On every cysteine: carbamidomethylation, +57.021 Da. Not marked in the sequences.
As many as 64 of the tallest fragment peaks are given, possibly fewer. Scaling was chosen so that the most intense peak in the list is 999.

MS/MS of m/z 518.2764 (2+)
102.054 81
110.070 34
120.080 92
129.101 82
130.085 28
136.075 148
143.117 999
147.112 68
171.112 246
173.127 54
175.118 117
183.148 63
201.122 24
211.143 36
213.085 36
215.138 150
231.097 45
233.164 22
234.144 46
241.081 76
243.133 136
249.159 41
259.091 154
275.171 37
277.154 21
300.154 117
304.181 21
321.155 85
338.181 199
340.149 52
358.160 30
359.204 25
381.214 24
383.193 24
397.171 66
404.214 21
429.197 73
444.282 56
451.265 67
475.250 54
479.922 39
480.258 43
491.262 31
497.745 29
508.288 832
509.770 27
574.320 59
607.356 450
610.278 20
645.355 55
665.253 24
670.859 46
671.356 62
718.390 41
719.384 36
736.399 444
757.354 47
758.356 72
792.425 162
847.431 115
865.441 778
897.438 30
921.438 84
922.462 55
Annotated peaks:
E immonium: 102.054
Y immonium: 136.075
a2: 143.117
b2: 171.112
y1: 175.118
int IE-CO: 215.138
int EE-CO: 231.097
int EE-H2O: 241.081
int IE: 243.133
int IY-CO: 249.159
int EE: 259.091
int IY: 277.154
b3: 300.154
y5²⁺: 304.181
y2-NH3: 321.155
y2: 338.181
int EEV-H2O: 340.149
int EEV: 358.160
b4: 429.197
y3: 451.265
y4-NH3: 491.262
y4: 508.288
y5: 607.356
y6-H2O: 718.390
y6: 736.399
y7-H2O: 847.431
y7: 865.441
Putative peptide: GIEEVGIYR (confidence 99%)
Mods: none | Chemical formula: C46H74N12O15 | Calculated monoisotopic mass: 1034.5397 Da | Precursor mass error: -1.4 ppm | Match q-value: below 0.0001 | Protein match: Active breakpoint cluster region-related protein (ABR, Q12979) | Organism: Homo sapiens | Neutral mass: 1034.538 Da

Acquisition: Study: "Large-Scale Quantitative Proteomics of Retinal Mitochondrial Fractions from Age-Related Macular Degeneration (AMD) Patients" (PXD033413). Taxonomy: Homo sapiens. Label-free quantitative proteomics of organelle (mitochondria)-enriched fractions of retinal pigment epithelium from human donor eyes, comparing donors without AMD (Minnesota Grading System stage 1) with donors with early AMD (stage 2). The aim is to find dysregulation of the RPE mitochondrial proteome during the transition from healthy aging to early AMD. Sample conditions: material: retinal pigment epithelium, organelle-enriched fraction; clinical group: early AMD (Minnesota Grading System stage 2). The proteins had been digested by trypsin. These spectra were measured on Orbitrap Fusion Lumos.